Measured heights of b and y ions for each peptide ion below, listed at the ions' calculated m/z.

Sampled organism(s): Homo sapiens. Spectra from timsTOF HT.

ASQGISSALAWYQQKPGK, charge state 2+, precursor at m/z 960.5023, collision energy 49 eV
301.187 = 96.3 <y3>
344.156 = 80.2 <b4>
429.282 = 67.9 <y4>
457.241 = 54.3 <b5>
544.273 = 79.0 <b6>
557.341 = 76.6 <y5>
1072.542 = 42.0 <b11>
1289.700 = 51.9 <y11>
1376.732 = 48.1 <y12>
1463.764 = 100.0 <y13>

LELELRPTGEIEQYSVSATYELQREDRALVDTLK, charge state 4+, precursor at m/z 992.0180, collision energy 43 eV
356.218 = 97.9 <b3>
361.245 = 38.1 <y3>
569.809 = 54.6 <b10 2+>
626.351 = 57.7 <b11 2+>
658.370 = 36.1 <y11 2+>
690.872 = 85.5 <b12 2+>
754.446 = 39.2 <b6>
754.901 = 83.5 <b13 2+>
759.461 = 45.4 <y7>
836.433 = 49.5 <b14 2+>
929.483 = 73.2 <b16 2+>
975.518 = 68.0 <y16 2+>
1009.568 = 40.2 <b9>
1011.037 = 53.6 <y17 2+>
1054.553 = 100.0 <y18 2+>
1104.087 = 53.6 <y19 2+>
1138.610 = 76.3 <b10>
1147.603 = 70.1 <y20 2+>
1159.632 = 72.2 <y10>
1229.135 = 46.4 <y21 2+>
1293.164 = 64.9 <y22 2+>
1357.685 = 48.5 <y23 2+>
1380.737 = 72.2 <b12>
1468.238 = 34.0 <b25 2+>

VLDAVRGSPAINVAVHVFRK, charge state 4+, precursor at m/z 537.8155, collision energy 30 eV
450.282 = 99.0 <y3>
549.351 = 55.8 <y4>
591.859 = 84.6 <y10 2+>
675.904 = 100.0 <y12 2+>
686.410 = 62.5 <y5>
785.478 = 59.6 <y6>
798.447 = 63.5 <b8>
856.515 = 46.1 <y7>
895.500 = 81.7 <b9>
955.584 = 36.5 <y8>
966.537 = 35.6 <b10>
1069.626 = 44.2 <y9>
1182.711 = 35.6 <y10>

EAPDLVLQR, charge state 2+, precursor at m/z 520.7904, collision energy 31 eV
303.178 = 40.9 <y2>
416.262 = 70.8 <y3>
515.330 = 100.0 <y4>
628.414 = 35.8 <y5>
743.441 = 62.8 <y6>
840.494 = 43.8 <y7>

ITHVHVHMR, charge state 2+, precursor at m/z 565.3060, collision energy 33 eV
542.287 = 46.5 <y4>
679.346 = 56.3 <y5>
778.414 = 100.0 <y6>
915.473 = 59.1 <y7>
1016.521 = 94.4 <y8>

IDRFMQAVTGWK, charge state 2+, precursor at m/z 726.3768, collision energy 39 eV
333.192 = 100.0 <y2>
385.219 = 28.0 <b3>
390.214 = 26.8 <y3>
491.261 = 79.6 <y4>
532.288 = 22.9 <b4>
590.330 = 49.0 <y5>
661.367 = 53.5 <y6>
663.328 = 27.4 <b5>
789.425 = 33.1 <y7>
791.387 = 35.7 <b6>
862.424 = 56.1 <b7>
920.466 = 36.3 <y8>
961.492 = 19.1 <b8>
1062.540 = 32.5 <b9>
1067.534 = 30.6 <y9>
1119.562 = 18.5 <b10>
1305.641 = 29.3 <b11>

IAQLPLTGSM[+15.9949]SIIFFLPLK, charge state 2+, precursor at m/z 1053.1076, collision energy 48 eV
260.197 = 14.4 <y2>
313.187 = 100.0 <b3>
357.250 = 49.9 <y3>
426.271 = 68.6 <b4>
470.334 = 28.8 <y4>
523.324 = 9.9 <b5>
617.402 = 30.3 <y5>
636.408 = 6.2 <b6>
737.456 = 10.1 <b7>
764.471 = 19.4 <y6>
794.477 = 8.8 <b8>
877.555 = 9.9 <y7>
881.509 = 11.4 <b9>
990.639 = 9.5 <y8>
1028.545 = 8.6 <b10>
1077.671 = 11.0 <y9>
1115.577 = 7.1 <b11>
1224.706 = 9.5 <y10>
1228.661 = 10.1 <b12>
1311.738 = 7.1 <y11>
1341.745 = 9.0 <b13>
1368.760 = 11.4 <y12>
1469.807 = 8.8 <y13>
1582.891 = 7.1 <y14>
1635.881 = 7.1 <b15>
1679.944 = 18.9 <y15>

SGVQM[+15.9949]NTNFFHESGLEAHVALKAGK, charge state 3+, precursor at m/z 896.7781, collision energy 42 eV
244.129 = 100.0 <b3>
372.188 = 47.0 <b4>
516.350 = 40.2 <y5>
519.223 = 43.2 <b5>
587.388 = 45.5 <y6>
686.456 = 58.3 <y7>
734.314 = 38.6 <b7>
748.317 = 53.8 <b13 2+>
776.828 = 99.2 <b14 2+>
823.515 = 37.9 <y8>
833.370 = 42.4 <b15 2+>
847.455 = 51.5 <y16 2+>
894.552 = 22.7 <y9>
995.425 = 19.7 <b9>
1023.595 = 37.9 <y10>
1028.534 = 24.2 <y19 2+>
1051.473 = 51.5 <b19 2+>
1085.556 = 28.0 <y20 2+>
1086.992 = 25.0 <b20 2+>
1142.494 = 50.8 <b10>
1143.534 = 39.4 <b21 2+>
1159.073 = 48.5 <y21 2+>
1207.582 = 53.0 <b22 2+>
1223.103 = 26.5 <y22 2+>
1272.637 = 68.2 <y23 2+>
1408.595 = 20.5 <b12>
1546.834 = 45.5 <y15>

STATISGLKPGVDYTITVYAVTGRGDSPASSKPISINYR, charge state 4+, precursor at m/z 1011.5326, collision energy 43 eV
361.172 = 17.1 <b4>
431.743 = 54.8 <y7 2+>
452.225 = 38.7 <y3>
474.256 = 24.9 <b5>
495.790 = 38.7 <y8 2+>
561.288 = 47.0 <b6>
582.822 = 30.0 <y10 2+>
652.341 = 23.0 <y5>
666.867 = 29.0 <y12 2+>
695.864 = 48.4 <b14 2+>
710.383 = 64.5 <y13 2+>
731.393 = 25.8 <b8>
765.425 = 26.3 <y6>
796.407 = 35.5 <y15 2+>
802.930 = 19.8 <b16 2+>
853.454 = 39.6 <b17 2+>
859.488 = 44.2 <b9>
862.478 = 100.0 <y7>
953.492 = 53.9 <y18 2+>
984.520 = 17.5 <b19 2+>
990.573 = 16.1 <y8>
1003.027 = 17.1 <y19 2+>
1013.563 = 18.0 <b11>
1020.038 = 18.4 <b20 2+>
1038.545 = 27.7 <y20 2+>
1069.573 = 29.5 <b21 2+>
1077.605 = 24.9 <y9>
1112.631 = 33.6 <b12>
1120.077 = 23.0 <y21 2+>
1120.096 = 34.6 <b22 2+>
1169.611 = 43.3 <y22 2+>
1220.135 = 25.8 <y23 2+>
1227.658 = 24.4 <b13>
1235.674 = 29.0 <y11>
1276.677 = 34.1 <y24 2+>
1312.682 = 29.5 <b26 2+>
1356.198 = 23.5 <b27 2+>
1527.275 = 36.4 <b31 2+>

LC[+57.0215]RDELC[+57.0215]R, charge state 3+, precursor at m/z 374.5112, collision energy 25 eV
274.122 = 18.7 <b2>
335.150 = 32.9 <y2>
424.706 = 29.0 <y6 2+>
430.223 = 14.8 <b3>
448.234 = 23.9 <y3>
504.721 = 100.0 <y7 2+>
545.250 = 19.4 <b4>
577.276 = 30.6 <y4>
674.293 = 31.6 <b5>
692.303 = 19.7 <y5>

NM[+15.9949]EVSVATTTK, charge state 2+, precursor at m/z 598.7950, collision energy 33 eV
248.160 = 39.0 <y2>
262.086 = 54.0 <b2>
349.208 = 36.8 <y3>
391.128 = 24.6 <b3>
450.256 = 27.6 <y4>
490.197 = 37.7 <b4>
521.293 = 20.2 <y5>
577.229 = 20.6 <b5>
620.361 = 50.0 <y6>
707.393 = 100.0 <y7>
806.462 = 44.7 <y8>
935.504 = 18.4 <y9>
1082.540 = 14.5 <y10>

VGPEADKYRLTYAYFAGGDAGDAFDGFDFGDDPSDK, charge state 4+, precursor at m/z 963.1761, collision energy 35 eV
349.172 = 55.0 <y3>
446.225 = 49.5 <y4>
571.735 = 55.0 <y10 2+>
676.278 = 75.2 <y6>
732.878 = 56.9 <b13 2+>
733.300 = 70.7 <y7>
814.409 = 100.0 <b14 2+>
880.368 = 52.3 <y8>
887.944 = 86.2 <b15 2+>
995.395 = 42.2 <y9>
1037.997 = 39.5 <b19 2+>
1073.516 = 35.8 <b20 2+>
1102.026 = 39.5 <b21 2+>
1142.464 = 31.2 <y10>
1195.058 = 52.3 <b23 2+>
1199.485 = 24.8 <y11>
1532.618 = 39.5 <y14>

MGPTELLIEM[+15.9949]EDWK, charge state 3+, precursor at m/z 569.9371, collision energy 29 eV
333.192 = 67.9 <y2>
516.212 = 34.5 <b5>
577.262 = 100.0 <y4>
629.296 = 82.1 <b6>
724.297 = 79.8 <y5>
742.380 = 41.7 <b7>
853.340 = 42.8 <y6>
966.424 = 84.5 <y7>